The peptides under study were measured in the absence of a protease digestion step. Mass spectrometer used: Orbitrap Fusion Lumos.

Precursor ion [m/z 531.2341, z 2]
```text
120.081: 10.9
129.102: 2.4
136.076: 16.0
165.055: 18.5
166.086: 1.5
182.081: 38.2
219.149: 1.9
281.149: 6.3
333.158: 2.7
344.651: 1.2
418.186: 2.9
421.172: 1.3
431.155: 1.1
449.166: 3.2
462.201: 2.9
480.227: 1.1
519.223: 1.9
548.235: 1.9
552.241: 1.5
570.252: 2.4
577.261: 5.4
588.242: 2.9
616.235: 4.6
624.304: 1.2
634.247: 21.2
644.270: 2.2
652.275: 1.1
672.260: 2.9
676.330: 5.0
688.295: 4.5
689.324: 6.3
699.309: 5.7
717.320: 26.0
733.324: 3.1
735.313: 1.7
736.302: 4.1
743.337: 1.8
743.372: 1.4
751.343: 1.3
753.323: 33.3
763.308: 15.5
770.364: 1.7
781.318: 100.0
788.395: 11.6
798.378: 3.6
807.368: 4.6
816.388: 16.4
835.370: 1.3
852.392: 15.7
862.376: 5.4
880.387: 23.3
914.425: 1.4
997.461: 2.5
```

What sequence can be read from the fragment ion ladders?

Converting the precursor at m/z 531.2341 (2+) to neutral mass gives 1060.454 Da.

Reading the y ions from the C-terminus, with water plus a proton (19.018) as the start:
y1 182.081: +163.063 = Y
y2 281.149: +99.068 = V
y ion 914.425: +633.276 = residues left unassigned
Last y ion to MH+: 147.04 = M(+15.99)

b series | from N-terminus | start H+ (1.007):
b ion 333.158: +332.151 = residues left unassigned
b ion 462.201: +129.043 = E
b ion 519.223: +57.022 = G
b ion 634.247: +115.024 = D
b ion 781.318: +147.071 = F
b ion 880.387: +99.069 = V
(MH+ - H2O) less the final b ion: 163.06 = Y

From b 333.158, y 914.425 and the neutral mass: 185.11 = perhaps G + K (order unknown)

What the steps support is M(+15.99)(185.11 Da)EGDFVY; they leave the rest open.

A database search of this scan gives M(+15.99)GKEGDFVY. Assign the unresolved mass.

185.11 Da is GK, whose residues add up to 185.116.
Calculated mass 1060.454 Da; observed 1060.454 Da.

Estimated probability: 0.99
Ions assigned:
781.318 b7
182.081 y1
753.323 a7
717.320 b7-CH4SO
880.387 b8
634.247 b6
816.388 b8-CH4SO
136.076 immonium Y
852.392 a8
763.308 b7-H2O
120.081 immonium F
281.149 y2
862.376 b8-H2O
616.235 b6-H2O
449.166 int EGDF
462.201 b4
333.158 b3
570.252 b6-CH4SO
519.223 b5
914.425 y8